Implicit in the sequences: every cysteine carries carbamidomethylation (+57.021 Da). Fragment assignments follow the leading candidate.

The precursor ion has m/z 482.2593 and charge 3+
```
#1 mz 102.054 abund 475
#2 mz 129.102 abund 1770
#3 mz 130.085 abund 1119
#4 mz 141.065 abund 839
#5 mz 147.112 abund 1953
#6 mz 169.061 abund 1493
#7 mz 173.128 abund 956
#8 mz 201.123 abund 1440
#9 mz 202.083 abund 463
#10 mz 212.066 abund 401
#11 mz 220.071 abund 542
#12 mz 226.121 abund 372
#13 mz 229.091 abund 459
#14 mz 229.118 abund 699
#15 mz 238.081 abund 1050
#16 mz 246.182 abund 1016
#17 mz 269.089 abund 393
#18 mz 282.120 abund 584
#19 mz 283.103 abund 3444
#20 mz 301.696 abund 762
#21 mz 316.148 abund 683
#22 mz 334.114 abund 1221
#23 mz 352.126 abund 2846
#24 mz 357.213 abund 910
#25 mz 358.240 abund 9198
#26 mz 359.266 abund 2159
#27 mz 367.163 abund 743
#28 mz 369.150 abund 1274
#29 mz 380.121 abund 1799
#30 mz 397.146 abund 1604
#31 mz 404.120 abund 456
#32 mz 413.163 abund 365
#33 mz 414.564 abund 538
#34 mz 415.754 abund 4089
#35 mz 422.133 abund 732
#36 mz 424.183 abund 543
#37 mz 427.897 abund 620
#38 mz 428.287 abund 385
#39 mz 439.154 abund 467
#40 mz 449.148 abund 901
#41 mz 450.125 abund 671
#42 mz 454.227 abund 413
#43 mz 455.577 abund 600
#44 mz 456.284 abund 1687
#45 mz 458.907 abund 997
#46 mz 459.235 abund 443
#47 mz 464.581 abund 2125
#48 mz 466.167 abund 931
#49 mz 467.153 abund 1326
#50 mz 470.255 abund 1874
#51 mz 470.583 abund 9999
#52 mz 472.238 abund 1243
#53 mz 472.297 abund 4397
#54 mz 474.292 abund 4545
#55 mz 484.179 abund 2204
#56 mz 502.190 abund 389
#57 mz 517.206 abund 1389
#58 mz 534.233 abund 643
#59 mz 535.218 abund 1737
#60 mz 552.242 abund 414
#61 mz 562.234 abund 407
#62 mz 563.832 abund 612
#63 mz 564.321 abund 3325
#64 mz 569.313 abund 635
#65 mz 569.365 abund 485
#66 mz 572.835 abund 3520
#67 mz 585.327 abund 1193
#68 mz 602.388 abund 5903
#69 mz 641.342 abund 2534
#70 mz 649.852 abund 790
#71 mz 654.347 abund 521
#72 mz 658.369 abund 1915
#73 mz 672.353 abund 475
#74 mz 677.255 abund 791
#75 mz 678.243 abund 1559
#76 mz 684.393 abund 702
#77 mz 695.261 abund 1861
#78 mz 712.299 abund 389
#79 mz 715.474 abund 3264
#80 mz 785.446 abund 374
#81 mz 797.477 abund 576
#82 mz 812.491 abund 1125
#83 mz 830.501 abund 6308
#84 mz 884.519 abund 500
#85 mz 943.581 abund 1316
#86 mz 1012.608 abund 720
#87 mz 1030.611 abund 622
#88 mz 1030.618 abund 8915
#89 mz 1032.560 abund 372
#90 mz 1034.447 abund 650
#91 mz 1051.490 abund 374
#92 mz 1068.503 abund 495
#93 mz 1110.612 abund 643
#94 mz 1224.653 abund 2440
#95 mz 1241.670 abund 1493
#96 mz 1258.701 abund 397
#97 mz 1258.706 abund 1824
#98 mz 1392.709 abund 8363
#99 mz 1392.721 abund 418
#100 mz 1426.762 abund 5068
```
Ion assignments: 147.112 [y1 +K], 246.182 [y2 +V], 359.266 [y3 +L], 474.292 [y4 +D], 602.388 [y5 +K], 301.696 [y5++], 715.474 [y6 +I], 358.240 [y6++], 830.501 [y7 +D], 415.754 [y7++], 943.581 [y8 +L], 472.297 [y8++], 1030.611 [y9 +S], 572.835 [y10++ +N], 1258.701 [y11 +N], 658.369 [y12++ +G], 502.190 [b5], 129.102 [y1-H2O], 130.085 [y1-NH3], 456.284 [y4-H2O], 812.491 [y7-H2O], 1012.608 [y9-H2O], 563.832 [y10-H2O++], 564.321 [y10-NH3++], 1241.670 [y11-NH3], 649.852 [y12-NH3++], 169.061 [b2-H2O], 283.103 [b3-H2O], 397.146 [b4-H2O], 484.179 [b5-H2O], 712.299 [b7-H2O], 1068.503 [b10-H2O], 102.054 [a1], 173.128 [internal SL-CO], 201.123 [internal SL], 202.083 [internal NS], 229.091 [internal NN], 229.118 [internal LD], 357.213 [internal DIK], 472.238 [internal DIKD]
Call: EGNNSLDIKDLVK [very strong]
Theoretical neutral mass: 1443.7569 Da | Precursor mass error: -0.6 ppm | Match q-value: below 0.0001 | Protein match: Calcium-binding tyrosine phosphorylation-regulated protein (CABYR, A0A5G2R5J1) | Organism: Sus scrofa

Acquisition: The biological material was derived from Sus scrofa domesticus. Conditions of this sample: material: spermatozoa. Digestion: trypsin. Instrument used: TripleTOF 5600.